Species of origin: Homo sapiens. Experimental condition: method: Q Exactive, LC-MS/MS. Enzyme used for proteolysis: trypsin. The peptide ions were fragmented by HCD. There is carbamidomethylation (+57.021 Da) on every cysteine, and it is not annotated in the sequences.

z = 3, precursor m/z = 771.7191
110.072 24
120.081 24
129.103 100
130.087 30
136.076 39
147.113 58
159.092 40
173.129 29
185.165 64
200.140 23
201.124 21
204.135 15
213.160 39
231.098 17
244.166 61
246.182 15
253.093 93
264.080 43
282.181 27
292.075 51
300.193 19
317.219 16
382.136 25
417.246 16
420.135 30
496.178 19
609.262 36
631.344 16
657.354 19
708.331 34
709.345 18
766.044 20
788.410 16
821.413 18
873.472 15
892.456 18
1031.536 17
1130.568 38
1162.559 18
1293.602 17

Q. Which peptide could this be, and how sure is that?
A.
  DHENIVIAKMDSTANEVEAVK (confidence 99%)

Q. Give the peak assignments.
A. 147.113 (y1), 246.182 (y2), 317.219 (y3), 788.410 (y7), 1162.559 (y11), 1293.602 (y12), 253.093 (b2), 382.136 (b3), 496.178 (b4), 609.262 (b5), 708.331 (b6), 821.413 (b7), 892.456 (b8), 129.103 (y1-H2O), 130.087 (y1-NH3), 300.193 (y3-NH3), 766.044 (prec-NH3+++), 110.072 (imm(H))

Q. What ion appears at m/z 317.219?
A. m/z: 317.219 | Ion: y3 | Description: the last 3 residues (AVK), charge 1+

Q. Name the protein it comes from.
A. Protein disulfide-isomerase (P4HB, P07237), residues 416 to 436.